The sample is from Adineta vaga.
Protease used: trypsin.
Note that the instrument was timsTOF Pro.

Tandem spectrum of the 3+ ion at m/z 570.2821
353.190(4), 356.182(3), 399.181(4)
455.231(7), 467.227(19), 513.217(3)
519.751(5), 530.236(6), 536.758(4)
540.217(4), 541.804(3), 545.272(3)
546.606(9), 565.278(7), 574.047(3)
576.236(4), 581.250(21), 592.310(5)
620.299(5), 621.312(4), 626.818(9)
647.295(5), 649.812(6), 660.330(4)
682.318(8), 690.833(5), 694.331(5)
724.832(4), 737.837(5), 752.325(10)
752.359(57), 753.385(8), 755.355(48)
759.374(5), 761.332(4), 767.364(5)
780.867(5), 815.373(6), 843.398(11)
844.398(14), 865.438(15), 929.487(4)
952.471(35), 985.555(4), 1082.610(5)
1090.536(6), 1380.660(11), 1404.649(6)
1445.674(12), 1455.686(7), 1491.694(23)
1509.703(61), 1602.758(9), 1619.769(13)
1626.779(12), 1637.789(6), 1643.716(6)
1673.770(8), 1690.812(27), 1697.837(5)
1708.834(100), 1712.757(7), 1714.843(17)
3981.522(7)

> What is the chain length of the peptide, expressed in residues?
14 amino acid residues.

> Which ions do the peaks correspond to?
467.227 y3 | 536.758 y9-NH3 2+ | 545.272 y9 2+ | 546.606 y13 3+ | 682.318 y11-NH3 2+ | 690.833 y11 2+ | 694.331 b12-H2O 2+ | 752.359 y6 | 755.355 y12 2+ | 844.398 b7 | 865.438 y7 | 952.471 y8 | 1380.660 y11 | 1491.694 y12-H2O | 1509.703 y12 | 1637.789 y13 | 1708.834 precursor

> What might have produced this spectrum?
AKEQYHSIGLDYER (99%)